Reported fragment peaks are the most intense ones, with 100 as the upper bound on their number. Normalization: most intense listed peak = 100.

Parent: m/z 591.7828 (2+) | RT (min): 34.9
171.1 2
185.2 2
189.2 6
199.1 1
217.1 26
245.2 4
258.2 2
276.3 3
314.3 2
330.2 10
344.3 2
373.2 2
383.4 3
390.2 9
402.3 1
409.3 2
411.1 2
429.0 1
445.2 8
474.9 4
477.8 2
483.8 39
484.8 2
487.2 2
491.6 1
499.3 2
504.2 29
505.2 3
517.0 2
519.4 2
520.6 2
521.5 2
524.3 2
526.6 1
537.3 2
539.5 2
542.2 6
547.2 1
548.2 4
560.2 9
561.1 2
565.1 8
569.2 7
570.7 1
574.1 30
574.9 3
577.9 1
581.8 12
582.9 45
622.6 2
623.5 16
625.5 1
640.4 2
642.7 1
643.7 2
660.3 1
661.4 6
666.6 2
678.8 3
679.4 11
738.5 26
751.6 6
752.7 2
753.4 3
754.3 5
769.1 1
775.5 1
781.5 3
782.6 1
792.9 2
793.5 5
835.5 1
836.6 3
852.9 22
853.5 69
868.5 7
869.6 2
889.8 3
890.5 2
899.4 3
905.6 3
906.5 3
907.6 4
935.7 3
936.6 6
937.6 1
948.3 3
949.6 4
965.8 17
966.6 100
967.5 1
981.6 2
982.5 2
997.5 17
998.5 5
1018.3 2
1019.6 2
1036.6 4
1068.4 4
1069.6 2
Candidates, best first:
  SEIDDLNNEK[Label:13C(6)], probability 99%
Formula: C41[13C]6H77N13O22
Precursor error: +0.3 ppm
Backbone bonds with an ion: 4 of 9
Protein match: Uncharacterized protein YGR130C (YGR130C, P53278)
Taxon: Saccharomyces cerevisiae
Precursor neutral mass: 1181.551 Da
Order not fixed by the main ion series: S1-E2, L6-K10
Matched peaks:
  189.2 a(2)
  217.1 b(2)
  330.2 b(3)
  445.2 b(4)
  483.8 y(8)++
  542.2 b(5)-H2O
  560.2 b(5)
  561.1 b(5) iso1
  582.9 parent-H2O++
  623.5 y(5)
  738.5 y(6)
  853.5 y(7)
  949.6 y(8)-NH3
  966.6 y(8)
  967.5 y(8) iso1

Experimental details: This one is from Saccharomyces cerevisiae. The sample: run type: fraction series; material: daughter cells; time: one synchronized cell cycle from virgin G1 cells; fraction: 1. Proteins were digested with trypsin. Instrument = LTQ Orbitrap. Fragments were measured at unit resolution, so match them within 0.5 m/z.